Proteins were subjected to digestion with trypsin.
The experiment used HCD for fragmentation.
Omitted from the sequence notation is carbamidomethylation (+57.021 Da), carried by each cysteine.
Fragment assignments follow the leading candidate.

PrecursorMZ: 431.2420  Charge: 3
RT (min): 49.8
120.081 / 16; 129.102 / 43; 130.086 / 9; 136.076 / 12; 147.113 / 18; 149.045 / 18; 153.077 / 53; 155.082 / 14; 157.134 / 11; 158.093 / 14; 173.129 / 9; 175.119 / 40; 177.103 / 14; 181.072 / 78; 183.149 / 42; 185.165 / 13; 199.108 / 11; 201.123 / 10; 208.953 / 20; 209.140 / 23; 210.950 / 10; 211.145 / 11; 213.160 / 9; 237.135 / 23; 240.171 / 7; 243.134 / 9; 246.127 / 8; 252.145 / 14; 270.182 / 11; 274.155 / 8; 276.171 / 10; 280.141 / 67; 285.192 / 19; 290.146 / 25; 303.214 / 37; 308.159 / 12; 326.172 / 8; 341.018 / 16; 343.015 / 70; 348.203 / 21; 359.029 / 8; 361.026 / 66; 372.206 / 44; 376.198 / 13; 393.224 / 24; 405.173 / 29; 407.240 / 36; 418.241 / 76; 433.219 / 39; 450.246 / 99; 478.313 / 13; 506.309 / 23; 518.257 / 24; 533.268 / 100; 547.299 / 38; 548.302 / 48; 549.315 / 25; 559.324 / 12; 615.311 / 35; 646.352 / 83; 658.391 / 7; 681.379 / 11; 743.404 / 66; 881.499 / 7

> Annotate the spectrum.
y1 +K 147.11; y2 +R 303.21; y3 +D 418.24; y4 +D 533.27; y5 +L 646.35; y6 +P 743.40; y6^2 372.21; b1 +[Carbamyl]-H 181.07; b2 +V 280.14; b3 +L 393.22; b4 +G 450.25; b5 +V 549.32; y1-H2O 129.10; y1-NH3 130.09; a1 153.08; a2 252.15; internal PL-CO 183.15; internal VL-CO 185.17; internal PL 211.15; internal VL 213.16; internal VLG 270.18; internal PLD 326.17

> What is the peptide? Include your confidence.
[Carbamyl]-HVLGVPLDDRK (0.99)

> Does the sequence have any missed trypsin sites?
Number missed: 1, directly after R10.

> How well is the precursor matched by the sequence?
We calculate m/z 431.2421, so the error is -0.2 ppm.